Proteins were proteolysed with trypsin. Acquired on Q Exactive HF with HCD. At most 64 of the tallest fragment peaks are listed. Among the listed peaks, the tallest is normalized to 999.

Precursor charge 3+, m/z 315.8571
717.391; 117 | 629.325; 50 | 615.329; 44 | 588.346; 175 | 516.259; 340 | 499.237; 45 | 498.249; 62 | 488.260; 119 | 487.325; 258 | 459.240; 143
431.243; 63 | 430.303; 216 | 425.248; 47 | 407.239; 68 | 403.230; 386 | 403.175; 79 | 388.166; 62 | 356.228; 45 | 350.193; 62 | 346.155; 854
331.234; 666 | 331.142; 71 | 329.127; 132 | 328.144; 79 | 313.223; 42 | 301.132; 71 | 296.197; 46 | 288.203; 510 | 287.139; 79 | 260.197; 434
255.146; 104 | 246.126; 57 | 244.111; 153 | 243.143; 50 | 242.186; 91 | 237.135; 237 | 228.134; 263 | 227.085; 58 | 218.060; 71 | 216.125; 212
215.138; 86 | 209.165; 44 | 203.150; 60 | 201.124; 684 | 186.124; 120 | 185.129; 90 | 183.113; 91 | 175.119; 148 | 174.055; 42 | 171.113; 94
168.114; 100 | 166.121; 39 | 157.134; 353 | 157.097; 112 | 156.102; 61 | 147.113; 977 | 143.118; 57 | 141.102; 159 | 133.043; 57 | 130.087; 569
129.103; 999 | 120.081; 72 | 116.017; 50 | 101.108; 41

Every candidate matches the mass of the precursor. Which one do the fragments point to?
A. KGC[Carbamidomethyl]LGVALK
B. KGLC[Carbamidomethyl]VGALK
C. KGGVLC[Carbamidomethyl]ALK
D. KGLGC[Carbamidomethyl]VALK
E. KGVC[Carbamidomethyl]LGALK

A = KGC[Carbamidomethyl]LGVALK. b and y ions matched to peaks: 11 for A, 8 for B, 7 for C, 9 for D and 6 for E.

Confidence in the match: 0.99
Fragment annotation: 147.113 is y1, 260.197 is y2, 331.234 is y3, 166.121 is y3^2+, 430.303 is y4, 487.325 is y5, 186.124 is b2, 346.155 is b3, 459.240 is b4, 516.259 is b5, 615.329 is b6, 129.103 is y1-H2O, 130.087 is y1-NH3, 242.186 is y2-H2O, 313.223 is y3-H2O, 168.114 is b2-H2O, 328.144 is b3-H2O, 329.127 is b3-NH3, 498.249 is b5-H2O, 499.237 is b5-NH3, 101.108 is a1, 431.243 is a4, 143.118 is internal-LG-CO, 157.097 is internal-GV, 157.134 is internal-AL-CO, 171.113 is internal-LG, 185.129 is internal-AL, 218.060 is internal-GC[Carbamidomethyl], 228.134 is internal-GVA, 331.142 is internal-GC[Carbamidomethyl]L, 388.166 is internal-GC[Carbamidomethyl]LG, 133.043 is imm(C(cam))